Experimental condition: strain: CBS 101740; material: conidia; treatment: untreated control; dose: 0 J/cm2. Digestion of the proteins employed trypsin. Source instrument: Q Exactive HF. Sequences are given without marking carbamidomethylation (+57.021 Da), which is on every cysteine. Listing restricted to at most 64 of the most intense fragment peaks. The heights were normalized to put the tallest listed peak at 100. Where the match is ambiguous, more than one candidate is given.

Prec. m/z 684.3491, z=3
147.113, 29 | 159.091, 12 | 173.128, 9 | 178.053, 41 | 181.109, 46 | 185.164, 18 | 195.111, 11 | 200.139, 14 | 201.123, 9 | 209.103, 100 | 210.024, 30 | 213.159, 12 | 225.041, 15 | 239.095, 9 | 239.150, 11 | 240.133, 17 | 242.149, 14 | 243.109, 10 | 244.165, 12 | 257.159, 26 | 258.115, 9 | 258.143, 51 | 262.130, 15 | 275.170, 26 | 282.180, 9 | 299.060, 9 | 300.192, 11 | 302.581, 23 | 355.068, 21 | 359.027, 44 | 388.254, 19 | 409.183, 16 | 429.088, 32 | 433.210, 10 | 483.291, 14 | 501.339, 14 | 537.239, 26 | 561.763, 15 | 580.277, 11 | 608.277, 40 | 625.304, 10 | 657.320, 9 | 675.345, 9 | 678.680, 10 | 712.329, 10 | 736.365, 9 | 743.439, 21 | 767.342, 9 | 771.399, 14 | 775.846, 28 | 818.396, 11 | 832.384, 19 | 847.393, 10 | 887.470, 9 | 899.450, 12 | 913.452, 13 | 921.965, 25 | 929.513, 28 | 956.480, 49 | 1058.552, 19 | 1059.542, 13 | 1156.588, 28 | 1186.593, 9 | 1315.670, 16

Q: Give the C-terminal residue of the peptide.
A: Lysine, symbol K.

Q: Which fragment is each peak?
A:
m/z 209.103: b2
m/z 258.143: y2-NH3
m/z 181.109: a2
m/z 608.277: b7
m/z 147.113: y1
m/z 929.513: y7
m/z 775.846: b14++
m/z 537.239: b6
m/z 275.170: y2
m/z 257.159: y2-H2O
m/z 921.965: y16++
m/z 743.439: y6
m/z 832.384: b15++
m/z 388.254: y3
m/z 1058.552: y8
m/z 409.183: b4
m/z 1315.670: y10
m/z 262.130: b3-H2O
m/z 561.763: b11++
m/z 242.149: int. QL
m/z 501.339: y4
m/z 200.139: int. AK
m/z 913.452: y16-NH3++
m/z 159.091: W immonium
m/z 580.277: a7
m/z 847.393: b9-H2O
m/z 678.680: prec-NH3+++
m/z 433.210: b9++
m/z 243.109: int. NQ
m/z 736.365: b8
m/z 767.342: b14-NH3++

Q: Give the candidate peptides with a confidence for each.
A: HAAEGAAKEQEWNQLLQK
Posterior probability: 0.99
Likely co-fragmented peptide: VLSIGGASNSPAAPK (2+), giving b2 213.159, y2 244.165, b3 300.192, y5 483.291, y8 771.399, y10 899.450, y11 956.480, y13 1156.588